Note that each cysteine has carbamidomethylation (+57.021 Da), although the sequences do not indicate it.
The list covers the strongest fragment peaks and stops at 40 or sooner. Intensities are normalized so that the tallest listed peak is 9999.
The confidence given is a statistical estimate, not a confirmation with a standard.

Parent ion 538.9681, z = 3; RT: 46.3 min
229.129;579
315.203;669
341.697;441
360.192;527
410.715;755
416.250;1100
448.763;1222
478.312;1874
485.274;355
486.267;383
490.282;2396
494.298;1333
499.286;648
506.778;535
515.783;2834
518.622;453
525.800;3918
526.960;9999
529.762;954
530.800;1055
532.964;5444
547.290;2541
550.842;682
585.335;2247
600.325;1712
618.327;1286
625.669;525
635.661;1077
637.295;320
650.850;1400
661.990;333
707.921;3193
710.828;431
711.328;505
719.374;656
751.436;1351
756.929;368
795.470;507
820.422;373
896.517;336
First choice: RSEIVPLTTAMTPAK
Probability: 0.99
Mods: none
Theoretical neutral mass: 1613.8811 Da
Cleavages seen: 9 of 14
Measured neutral mass: 1613.882 Da
Marked peaks: {"parent-H2O^3": 532.96, "b10-H2O^2": 525.80, "y10^2": 515.78, "y5": 547.29, "b9-H2O^2": 490.28, "b5": 585.34, "b11^2": 600.33, "b12^2": 650.85, "y6": 618.33, "b8^2": 448.76, "y4": 416.25, "y8^2": 410.72, "y3": 315.20, "y7": 719.37, "b9^2": 499.29, "y10-H2O^2": 506.78, "y7^2": 360.19, "b7": 795.47, "b6^2": 341.70, "b4": 486.27, "y8": 820.42, "b8": 896.52}

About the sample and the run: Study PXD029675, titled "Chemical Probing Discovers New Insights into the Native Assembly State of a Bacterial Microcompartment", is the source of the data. The analysed material came from Salmonella enterica subsp. enterica serovar Typhimurium str. LT2. The enzyme used for digestion was trypsin. For these measurements the instrument was Orbitrap Fusion Lumos and fragmentation was done by CID.